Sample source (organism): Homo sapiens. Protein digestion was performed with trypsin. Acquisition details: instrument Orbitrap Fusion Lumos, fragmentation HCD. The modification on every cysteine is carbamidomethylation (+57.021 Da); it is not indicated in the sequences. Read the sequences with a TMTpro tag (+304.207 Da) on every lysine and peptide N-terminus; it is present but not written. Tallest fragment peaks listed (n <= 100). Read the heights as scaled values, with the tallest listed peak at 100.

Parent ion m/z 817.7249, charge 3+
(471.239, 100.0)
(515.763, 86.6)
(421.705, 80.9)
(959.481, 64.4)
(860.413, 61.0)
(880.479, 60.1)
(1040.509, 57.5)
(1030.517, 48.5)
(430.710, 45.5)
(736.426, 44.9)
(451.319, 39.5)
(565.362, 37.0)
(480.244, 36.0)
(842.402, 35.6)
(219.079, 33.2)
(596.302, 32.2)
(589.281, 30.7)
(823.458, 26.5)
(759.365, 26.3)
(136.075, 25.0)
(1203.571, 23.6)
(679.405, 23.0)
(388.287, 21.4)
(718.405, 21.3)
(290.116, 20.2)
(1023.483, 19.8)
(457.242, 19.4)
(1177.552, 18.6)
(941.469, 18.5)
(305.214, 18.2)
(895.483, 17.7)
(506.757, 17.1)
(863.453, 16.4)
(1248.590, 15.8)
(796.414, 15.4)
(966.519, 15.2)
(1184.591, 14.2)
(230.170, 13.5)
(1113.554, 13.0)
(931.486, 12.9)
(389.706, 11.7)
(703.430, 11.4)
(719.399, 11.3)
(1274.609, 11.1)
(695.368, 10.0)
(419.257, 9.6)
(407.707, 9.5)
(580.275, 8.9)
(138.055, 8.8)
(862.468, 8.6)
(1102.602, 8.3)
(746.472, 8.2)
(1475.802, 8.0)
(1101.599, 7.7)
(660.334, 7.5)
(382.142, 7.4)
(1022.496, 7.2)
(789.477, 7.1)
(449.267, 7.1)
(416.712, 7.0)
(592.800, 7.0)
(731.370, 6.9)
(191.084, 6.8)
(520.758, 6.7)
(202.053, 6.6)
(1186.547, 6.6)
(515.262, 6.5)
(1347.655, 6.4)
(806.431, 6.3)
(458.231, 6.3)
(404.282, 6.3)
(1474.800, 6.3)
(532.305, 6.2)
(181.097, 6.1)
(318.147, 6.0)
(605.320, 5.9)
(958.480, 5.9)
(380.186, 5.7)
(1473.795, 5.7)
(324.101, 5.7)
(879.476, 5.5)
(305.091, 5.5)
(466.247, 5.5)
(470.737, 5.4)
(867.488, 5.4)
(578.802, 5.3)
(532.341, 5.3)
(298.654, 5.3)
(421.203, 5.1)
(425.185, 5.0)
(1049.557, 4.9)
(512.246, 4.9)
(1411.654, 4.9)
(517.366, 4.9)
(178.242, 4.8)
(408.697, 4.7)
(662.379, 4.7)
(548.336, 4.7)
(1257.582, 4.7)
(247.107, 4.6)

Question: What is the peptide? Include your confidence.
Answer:
  SGM(ox)YTVAM(ox)AYCGSGNNK 0.99

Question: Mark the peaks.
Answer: 136.075 imm Y, 191.084 internal AM(ox)-28, 219.079 internal AM(ox), 290.116 internal AM(ox)A, 305.091 internal CGS, 305.214 cleaved tag, 318.147 internal VAM(ox), 324.101 internal YC, 382.142 internal M(ox)AY, 449.267 b2, 451.319 y1, 512.246 y7-17(2+), 520.758 y7(2+), 532.305 b3-64, 548.336 y2-17, 565.362 y2, 596.302 b3, 662.379 y3-17, 679.405 y3, 695.368 b4-64, 719.399 y4-17, 731.370 a4, 736.426 y4, 759.365 b4, 796.414 b5-64, 806.431 y5-17, 823.458 y5, 842.402 b5-18, 860.413 b5, 862.468 y6-18, 863.453 y6-17, 880.479 y6, 895.483 b6-64, 931.486 a6, 941.469 b6-18, 959.481 b6, 966.519 b7-64, 1022.496 y7-18, 1023.483 y7-17, 1030.517 b7, 1040.509 y7, 1113.554 b8-64, 1177.552 b8, 1184.591 b9-64, 1186.547 y8-17, 1203.571 y8, 1248.590 b9, 1257.582 y9-17, 1274.609 y9, 1347.655 b10-64, 1411.654 b10

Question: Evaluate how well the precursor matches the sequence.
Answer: The m/z calculates to 817.7248, so the error is +0.1 ppm.